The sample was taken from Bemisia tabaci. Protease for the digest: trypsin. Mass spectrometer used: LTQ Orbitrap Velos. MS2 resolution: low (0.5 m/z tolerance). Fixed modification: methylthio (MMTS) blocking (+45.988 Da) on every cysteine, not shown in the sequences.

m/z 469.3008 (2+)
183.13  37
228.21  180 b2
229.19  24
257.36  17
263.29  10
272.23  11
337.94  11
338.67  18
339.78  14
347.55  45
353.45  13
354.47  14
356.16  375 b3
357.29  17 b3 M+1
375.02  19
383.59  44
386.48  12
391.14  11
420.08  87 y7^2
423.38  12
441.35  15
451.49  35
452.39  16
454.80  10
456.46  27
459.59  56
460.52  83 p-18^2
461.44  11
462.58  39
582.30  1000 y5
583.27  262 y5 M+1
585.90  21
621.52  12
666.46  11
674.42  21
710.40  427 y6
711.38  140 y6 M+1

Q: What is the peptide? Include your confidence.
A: VKKPVNPR
Est. probability: 98%

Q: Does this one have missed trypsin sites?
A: Missed sites: 1, after K2.

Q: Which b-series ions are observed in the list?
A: b2 and b3.